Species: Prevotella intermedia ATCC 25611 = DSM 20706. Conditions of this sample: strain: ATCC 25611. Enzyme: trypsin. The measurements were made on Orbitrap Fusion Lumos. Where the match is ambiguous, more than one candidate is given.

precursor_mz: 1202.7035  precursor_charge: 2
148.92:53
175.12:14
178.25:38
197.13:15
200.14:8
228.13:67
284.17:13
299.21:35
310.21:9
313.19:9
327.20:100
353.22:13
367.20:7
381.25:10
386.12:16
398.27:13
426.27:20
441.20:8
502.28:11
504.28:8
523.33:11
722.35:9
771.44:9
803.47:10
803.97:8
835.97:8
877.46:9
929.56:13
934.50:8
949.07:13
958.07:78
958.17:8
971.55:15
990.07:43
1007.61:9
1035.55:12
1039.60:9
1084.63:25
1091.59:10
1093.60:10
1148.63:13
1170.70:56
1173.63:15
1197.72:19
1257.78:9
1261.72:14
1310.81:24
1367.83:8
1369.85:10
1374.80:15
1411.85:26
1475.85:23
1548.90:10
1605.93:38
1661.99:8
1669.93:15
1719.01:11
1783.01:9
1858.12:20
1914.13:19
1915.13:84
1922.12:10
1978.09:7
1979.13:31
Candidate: GGIVVPVIH[+57.0215]TLLLTVLAM[+15.9949]SIER, probable
Formula: C109H190N28O30S
Mass error: +0.0 ppm
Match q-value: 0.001
Order not shown by the fragments: G1-I3, V15-L16, A17-M18, S19-E21
Assigned peaks:
175.12,y1
200.14,a3
228.13,b3
299.21,a4
310.21,int(PVI)
327.20,b4
398.27,a5
426.27,b5
504.28,y4
523.33,b6
722.35,y6
771.44,y7-CH4SO
929.56,b9
934.50,y8
958.07,y17-CH4SO 2+
971.55,y9-CH4SO
990.07,y17 2+
1007.61,y18-CH4SO 2+
1035.55,y9
1039.60,y18 2+
1084.63,y10-CH4SO
1148.63,y10
1170.70,precursor-CH4SO 2+
1197.72,y11-CH4SO
1261.72,y11
1310.81,y12-CH4SO
1369.85,b13
1374.80,y12
1411.85,y13-CH4SO
1475.85,y13
1605.93,y14-CH4SO
1669.93,y14
1719.01,y15-CH4SO
1783.01,y15
1915.13,y17-CH4SO
1979.13,y17